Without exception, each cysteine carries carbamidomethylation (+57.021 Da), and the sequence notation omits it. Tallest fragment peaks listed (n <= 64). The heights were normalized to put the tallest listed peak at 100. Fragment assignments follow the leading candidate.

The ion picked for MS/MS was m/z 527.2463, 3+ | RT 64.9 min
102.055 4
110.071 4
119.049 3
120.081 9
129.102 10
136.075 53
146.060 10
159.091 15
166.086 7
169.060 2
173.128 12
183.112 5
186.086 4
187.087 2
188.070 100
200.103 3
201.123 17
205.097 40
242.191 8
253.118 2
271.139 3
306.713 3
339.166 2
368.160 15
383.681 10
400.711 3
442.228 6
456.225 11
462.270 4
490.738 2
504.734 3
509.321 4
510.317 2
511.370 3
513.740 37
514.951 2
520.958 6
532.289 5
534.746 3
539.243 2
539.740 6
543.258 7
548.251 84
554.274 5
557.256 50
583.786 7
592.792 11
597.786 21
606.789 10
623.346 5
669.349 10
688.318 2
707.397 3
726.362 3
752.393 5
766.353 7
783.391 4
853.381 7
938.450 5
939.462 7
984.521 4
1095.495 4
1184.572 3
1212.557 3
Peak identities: b10-H2O++ at 548.251; imm Y at 136.075; b10++ at 557.256; y1 at 205.097; b9++ at 513.740; b11-H2O++ at 597.786; y2 at 368.160; imm W at 159.091; b8++ at 456.225; b5 at 669.349; b11++ at 606.789; b7-NH3++ at 383.681; b2-NH3++ at 120.081; b7-NH3 at 766.353; b4 at 532.289; b10-H2O at 1095.495; int(GQ) at 186.086; imm E at 102.055; b7 at 783.391; imm H at 110.071; a11 at 1184.572; b9-H2O++ at 504.734; b11 at 1212.557; b6 at 726.362; b12++ at 688.318; y1-H2O at 187.087
Proposed peptides: {"VRFEHGGQDSVYW": 0.99}
Mods: none; Theoretical neutral mass: 1578.7215 Da; Mass error: -2.8 ppm; Matched intensity: 58%; From protein: F-box only protein 2 (FBXO2, Q9UK22); Stretches of unproven order: V1-E4
Probable co-eluting peptide: RKLLEGEETRLSF/3 at m/z 526.62, with y1 at 166.086; y2 at 253.118; b4 at 511.370; y5 at 623.346; y6 at 752.393; y8 at 938.450

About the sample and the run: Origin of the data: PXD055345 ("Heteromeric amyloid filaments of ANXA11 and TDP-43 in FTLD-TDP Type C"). The sample was obtained from Homo sapiens. Experimental condition: material: prefrontal cortex, sarkosyl-insoluble filament extract; clinical group: FTLD-TDP type C; extract: sarkosyl-insoluble, chymotrypsin digest; fraction: 4. The digest was prepared with chymotrypsin. How were the spectra acquired? On Q Exactive Plus, using HCD.